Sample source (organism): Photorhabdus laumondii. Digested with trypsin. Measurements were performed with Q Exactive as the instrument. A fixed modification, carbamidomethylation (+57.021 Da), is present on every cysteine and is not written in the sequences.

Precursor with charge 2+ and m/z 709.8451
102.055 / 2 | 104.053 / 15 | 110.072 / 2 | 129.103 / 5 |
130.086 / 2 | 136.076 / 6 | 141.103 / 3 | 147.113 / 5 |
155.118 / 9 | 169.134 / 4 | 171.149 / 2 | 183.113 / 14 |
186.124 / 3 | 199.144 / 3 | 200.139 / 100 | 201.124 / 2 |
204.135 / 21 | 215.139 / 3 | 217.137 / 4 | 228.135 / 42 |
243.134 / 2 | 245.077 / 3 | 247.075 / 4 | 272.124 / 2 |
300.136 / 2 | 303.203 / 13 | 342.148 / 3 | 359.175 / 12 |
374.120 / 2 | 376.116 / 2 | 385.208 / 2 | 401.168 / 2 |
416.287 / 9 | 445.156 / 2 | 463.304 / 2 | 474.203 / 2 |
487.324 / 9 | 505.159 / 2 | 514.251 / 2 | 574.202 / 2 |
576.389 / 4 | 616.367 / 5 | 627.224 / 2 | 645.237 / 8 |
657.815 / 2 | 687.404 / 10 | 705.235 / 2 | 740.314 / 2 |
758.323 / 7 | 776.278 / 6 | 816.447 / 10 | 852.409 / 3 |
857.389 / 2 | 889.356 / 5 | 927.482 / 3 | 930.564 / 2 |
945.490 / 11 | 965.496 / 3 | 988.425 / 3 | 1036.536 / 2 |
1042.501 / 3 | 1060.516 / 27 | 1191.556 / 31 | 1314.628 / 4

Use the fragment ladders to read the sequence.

Taking the precursor at m/z 709.8451 with its charge of 2+, we get a neutral mass of 1417.676 Da.

y series from the C-terminal end, starting value H2O + H+ (19.018):
y1 147.113: +128.095 = K
y2 204.135: +57.022 = G
y3 303.203: +99.068 = V
y4 416.287: +113.084 = L/I
y5 487.324: +71.037 = A
y6 616.367: +129.043 = E
y7 687.404: +71.037 = A
y8 816.447: +129.043 = E
y9 945.490: +129.043 = E
y10 1060.516: +115.026 = D
y11 1191.556: +131.040 = M
Mass difference, last y ion to MH+: 227.13 = maybe A + R, or L/I + N, or Q + V; order not shown

b ladder (N-terminus first), start = proton (1.007):
b2 228.135: +227.128 = maybe A + R, or L/I + N, or Q + V; order not shown
b3 359.175: +131.040 = M
b4 474.203: +115.028 = D

So far the sequence reads [gap 227.128]MDEEAEALVGK, with masses in place of the unread parts. Leu and Ile weigh the same, so both are written L.

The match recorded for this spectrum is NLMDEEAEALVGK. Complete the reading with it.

The gap of 227.128 is NL, calculated 227.127.
Total: 1417.676 Da calculated, 1417.676 Da from the precursor.

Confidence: firm
Identified fragments:
- 102.055: E immonium
- 104.053: M immonium
- 129.103: y1-H2O
- 130.086: y1-NH3
- 147.113: y1
- 186.124: y2-H2O
- 200.139: a2
- 204.135: y2
- 228.135: b2
- 245.077: int(DE)
- 247.075: int(MD)
- 272.124: int(AEA)
- 303.203: y3
- 342.148: b3-NH3
- 359.175: b3
- 374.120: int(DEE)
- 376.116: int(MDE)
- 385.208: int(AEAL)
- 401.168: int(EAEA)
- 416.287: y4
- 445.156: int(DEEA)
- 474.203: b4
- 487.324: y5
- 505.159: int(MDEE)
- 616.367: y6
- 687.404: y7
- 816.447: y8
- 927.482: y9-H2O
- 945.490: y9
- 1042.501: y10-H2O
- 1060.516: y10
- 1191.556: y11